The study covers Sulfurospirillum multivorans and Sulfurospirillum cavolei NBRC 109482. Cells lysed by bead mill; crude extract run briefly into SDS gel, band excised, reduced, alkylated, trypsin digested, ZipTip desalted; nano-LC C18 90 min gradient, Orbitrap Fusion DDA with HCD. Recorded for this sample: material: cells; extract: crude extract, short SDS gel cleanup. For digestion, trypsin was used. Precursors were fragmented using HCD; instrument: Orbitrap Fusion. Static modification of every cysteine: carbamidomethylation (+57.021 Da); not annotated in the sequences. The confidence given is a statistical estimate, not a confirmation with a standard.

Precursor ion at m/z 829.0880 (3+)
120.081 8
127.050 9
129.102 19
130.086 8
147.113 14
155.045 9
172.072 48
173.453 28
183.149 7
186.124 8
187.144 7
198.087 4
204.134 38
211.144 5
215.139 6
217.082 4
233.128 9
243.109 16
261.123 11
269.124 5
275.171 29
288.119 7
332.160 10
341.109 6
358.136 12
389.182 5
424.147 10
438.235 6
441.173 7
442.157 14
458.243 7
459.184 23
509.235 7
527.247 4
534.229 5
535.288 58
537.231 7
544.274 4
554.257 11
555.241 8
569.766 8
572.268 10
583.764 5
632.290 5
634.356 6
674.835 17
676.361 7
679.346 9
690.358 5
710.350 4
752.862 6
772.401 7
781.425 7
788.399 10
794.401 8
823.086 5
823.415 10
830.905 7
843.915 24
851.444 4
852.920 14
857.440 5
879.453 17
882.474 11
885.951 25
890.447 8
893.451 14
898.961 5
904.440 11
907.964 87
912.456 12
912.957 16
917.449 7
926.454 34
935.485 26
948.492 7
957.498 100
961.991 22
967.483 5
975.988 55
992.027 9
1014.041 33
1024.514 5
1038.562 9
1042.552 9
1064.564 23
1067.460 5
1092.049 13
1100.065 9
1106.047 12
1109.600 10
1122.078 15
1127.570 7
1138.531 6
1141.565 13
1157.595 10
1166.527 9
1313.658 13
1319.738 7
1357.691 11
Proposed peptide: not identified